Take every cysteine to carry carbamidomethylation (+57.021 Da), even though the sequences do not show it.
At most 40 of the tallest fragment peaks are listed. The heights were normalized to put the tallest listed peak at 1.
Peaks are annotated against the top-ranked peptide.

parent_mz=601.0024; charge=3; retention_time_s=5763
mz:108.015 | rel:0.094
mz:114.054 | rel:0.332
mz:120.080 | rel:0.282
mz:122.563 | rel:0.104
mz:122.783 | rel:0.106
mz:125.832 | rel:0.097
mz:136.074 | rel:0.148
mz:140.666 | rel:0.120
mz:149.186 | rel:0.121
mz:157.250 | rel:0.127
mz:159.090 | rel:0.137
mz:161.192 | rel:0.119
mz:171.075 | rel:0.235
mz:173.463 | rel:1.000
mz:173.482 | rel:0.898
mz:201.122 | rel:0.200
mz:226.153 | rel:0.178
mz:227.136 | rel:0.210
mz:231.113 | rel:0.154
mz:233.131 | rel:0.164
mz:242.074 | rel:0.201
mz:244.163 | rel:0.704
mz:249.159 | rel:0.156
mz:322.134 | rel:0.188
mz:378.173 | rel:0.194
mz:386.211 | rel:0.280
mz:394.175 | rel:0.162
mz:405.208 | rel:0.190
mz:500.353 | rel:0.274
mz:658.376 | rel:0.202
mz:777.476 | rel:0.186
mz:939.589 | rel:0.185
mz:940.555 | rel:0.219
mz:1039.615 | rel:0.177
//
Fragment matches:
b1	114.054
immonium Y	136.074
b2	171.075
y2-H2O	226.153
y2-NH3	227.136
y2	244.163
y8	940.555
y9	1039.615
Proposed sequence: (ac)-AGSDLYLVYHGLLLPK (90%)
Elemental formula: C86H133N19O23
Precursor mass error: +1.8 ppm
Bonds covered: 5 of 15
Measured neutral mass: 1799.985 Da

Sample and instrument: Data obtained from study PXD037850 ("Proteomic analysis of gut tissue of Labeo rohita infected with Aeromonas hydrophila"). The specimen is from Labeo rohita. Peptides were produced with trypsin as the protease. Spectra were recorded on Orbitrap Fusion using HCD fragmentation.